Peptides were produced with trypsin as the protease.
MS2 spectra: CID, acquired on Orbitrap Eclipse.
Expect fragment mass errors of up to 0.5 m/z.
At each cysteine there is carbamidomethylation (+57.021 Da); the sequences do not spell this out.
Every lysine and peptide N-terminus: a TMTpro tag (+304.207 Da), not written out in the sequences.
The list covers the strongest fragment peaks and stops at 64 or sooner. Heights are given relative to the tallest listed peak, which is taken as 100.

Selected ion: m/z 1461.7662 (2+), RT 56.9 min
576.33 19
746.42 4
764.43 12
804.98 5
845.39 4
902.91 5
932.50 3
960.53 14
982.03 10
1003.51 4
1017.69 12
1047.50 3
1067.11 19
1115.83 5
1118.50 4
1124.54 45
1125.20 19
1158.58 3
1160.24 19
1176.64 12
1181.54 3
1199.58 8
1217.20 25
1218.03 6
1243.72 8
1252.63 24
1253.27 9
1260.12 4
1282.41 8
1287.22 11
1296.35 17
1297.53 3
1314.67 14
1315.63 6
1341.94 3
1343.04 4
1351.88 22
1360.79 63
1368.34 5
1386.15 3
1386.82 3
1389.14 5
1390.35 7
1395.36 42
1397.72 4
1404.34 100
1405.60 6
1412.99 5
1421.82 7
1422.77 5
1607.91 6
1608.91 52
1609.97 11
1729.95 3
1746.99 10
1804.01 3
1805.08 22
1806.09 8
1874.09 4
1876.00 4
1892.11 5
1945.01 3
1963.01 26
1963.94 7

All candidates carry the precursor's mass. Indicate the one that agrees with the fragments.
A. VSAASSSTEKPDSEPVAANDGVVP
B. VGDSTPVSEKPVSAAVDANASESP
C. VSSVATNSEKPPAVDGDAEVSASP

B (VGDSTPVSEKPVSAAVDANASESP).

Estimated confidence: 0.99
Explained peaks:
mz,ion
1118.50,y(12)
1314.67,y(14) +PV
1746.99,y(15) +K
1876.00,y(16) +E
1963.01,y(17) +S
1260.12,y(23)^2+
576.33,b(3) +VGD
764.43,b(5) +ST
1047.50,b(8) +PVS
1176.64,b(9) +E
1608.91,b(10) +K
1805.08,b(12) +PV
1892.11,b(13) +S
1017.69,b(15)^2+ +AA
1067.11,b(16)^2+ +V
1124.54,b(17)^2+ +D
1160.24,b(18)^2+ +A
1217.20,b(19)^2+ +N
1252.63,b(20)^2+ +A
1296.35,b(21)^2+ +S
1360.79,b(22)^2+ +E
1404.34,b(23)^2+ +S
1199.58,y(13)-H2O
1729.95,y(15)-NH3
746.42,b(5)-H2O
1158.58,b(9)-H2O
1874.09,b(13)-H2O
1287.22,b(21)-H2O^2+
1351.88,b(22)-H2O^2+
1395.36,b(23)-H2O^2+
932.50,a(7)
960.53,b(7) or y(10)
982.03,y(17)^2+ or b(14)^2+
1315.63,y(14) M+1
1609.97,b(10) M+1
1806.09,b(12) M+1
1963.94,y(17) M+1